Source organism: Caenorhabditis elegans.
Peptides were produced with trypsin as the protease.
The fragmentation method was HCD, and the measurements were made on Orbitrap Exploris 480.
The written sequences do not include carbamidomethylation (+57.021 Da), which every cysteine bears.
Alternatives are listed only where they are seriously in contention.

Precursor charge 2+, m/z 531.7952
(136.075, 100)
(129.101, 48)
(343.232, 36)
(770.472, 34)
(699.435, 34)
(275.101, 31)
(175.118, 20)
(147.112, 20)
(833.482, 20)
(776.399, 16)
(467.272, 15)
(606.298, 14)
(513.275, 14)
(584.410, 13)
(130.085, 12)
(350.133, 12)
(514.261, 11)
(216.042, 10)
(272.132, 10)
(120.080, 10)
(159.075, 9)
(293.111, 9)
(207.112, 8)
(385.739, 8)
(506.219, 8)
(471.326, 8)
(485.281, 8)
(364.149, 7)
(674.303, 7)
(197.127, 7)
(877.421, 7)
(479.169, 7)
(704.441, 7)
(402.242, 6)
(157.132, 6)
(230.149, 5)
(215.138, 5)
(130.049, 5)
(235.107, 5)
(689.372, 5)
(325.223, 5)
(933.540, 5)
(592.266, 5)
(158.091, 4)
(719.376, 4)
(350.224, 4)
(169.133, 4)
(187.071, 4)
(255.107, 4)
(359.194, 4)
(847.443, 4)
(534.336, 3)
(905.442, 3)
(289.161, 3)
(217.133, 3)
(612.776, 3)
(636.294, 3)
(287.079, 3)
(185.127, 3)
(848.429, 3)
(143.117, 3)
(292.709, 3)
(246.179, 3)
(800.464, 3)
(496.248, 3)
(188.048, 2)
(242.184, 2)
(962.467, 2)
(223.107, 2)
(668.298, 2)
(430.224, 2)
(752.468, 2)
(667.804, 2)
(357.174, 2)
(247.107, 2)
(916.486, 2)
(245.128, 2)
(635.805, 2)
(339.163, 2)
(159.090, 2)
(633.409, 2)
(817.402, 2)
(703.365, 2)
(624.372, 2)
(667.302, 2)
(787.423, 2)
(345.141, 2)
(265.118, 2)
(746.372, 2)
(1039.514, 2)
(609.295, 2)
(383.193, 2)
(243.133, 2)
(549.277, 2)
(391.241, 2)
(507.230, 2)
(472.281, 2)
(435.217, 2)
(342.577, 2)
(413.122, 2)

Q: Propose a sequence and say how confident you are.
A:
* [Acetyl]-SYADLKPVK	99%

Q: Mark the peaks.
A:
129.101,y1-18
130.049,b1
130.085,y1-17
136.075,imm. Y
147.112,y1
159.075,int AD-28
169.133,int PV-28
187.071,int AD
197.127,int PV
207.112,int YA-28
235.107,int YA
242.184,int LK
246.179,y2
265.118,a2
275.101,b2-18
292.709,y5(2+)
293.111,b2
325.223,y3-18
343.232,y3
350.133,int YAD
350.224,y6(2+)
364.149,b3
385.739,y7(2+)
467.272,y8(2+)
471.326,y4
479.169,b4
584.410,y5
592.266,b5
699.435,y6
752.468,y7-18
770.472,y7
817.402,b7
933.540,y8